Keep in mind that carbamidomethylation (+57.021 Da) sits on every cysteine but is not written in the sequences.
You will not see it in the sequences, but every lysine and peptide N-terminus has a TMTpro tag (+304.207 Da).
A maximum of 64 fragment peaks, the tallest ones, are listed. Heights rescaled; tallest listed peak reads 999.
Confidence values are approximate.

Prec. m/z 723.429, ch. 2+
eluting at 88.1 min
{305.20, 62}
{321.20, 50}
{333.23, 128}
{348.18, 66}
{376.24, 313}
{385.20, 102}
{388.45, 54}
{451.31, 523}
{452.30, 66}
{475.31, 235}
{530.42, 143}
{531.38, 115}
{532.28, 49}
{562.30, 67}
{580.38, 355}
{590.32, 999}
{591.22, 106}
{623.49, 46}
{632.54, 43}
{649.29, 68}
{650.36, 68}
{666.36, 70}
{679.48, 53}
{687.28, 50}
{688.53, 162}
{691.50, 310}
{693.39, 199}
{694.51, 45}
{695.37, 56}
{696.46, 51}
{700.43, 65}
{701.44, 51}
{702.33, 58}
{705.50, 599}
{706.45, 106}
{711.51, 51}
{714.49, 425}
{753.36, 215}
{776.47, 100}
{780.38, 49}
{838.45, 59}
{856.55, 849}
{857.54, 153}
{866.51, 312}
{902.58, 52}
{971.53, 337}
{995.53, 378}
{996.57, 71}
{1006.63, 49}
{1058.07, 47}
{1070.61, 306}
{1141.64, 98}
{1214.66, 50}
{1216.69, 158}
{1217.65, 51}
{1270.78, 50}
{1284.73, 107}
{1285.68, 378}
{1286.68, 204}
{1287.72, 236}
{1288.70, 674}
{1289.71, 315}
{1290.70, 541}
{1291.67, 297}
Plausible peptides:
  AVDYIEK [0.99]
PTMs: only the fixed ones | Elemental formula: C54[13C]14H110N10[15N]4O19 | Theoretical neutral mass: 1444.8423 Da | Explained intensity: 49% | Bonds covered: 6 of 6 | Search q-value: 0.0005 | Organism: Homo sapiens | Order taken from the database: none
Labelled peaks: 590.32 (b3+); 856.55 (y4+); 451.31 (y1+); 714.49 (p-H2O++); 995.53 (b6+); 580.38 (y2+); 971.53 (y5+); 376.24 (b1+); 866.51 (b5+); 1070.61 (y6+); 475.31 (b2+); 753.36 (b4+); 693.39 (y3+); 857.54 (y4+ M+1); 591.22 (b3+ M+1); 996.57 (b6+ M+1); 452.30 (y1+ M+1); 348.18 (a1+); 694.51 (y3+ M+1)

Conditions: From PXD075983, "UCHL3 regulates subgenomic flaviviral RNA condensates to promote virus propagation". The specimen is from Homo sapiens. Protease used: trypsin. Recorded with CID fragmentation (instrument: Q Exactive HF). MS2 resolution: low (0.5 m/z tolerance).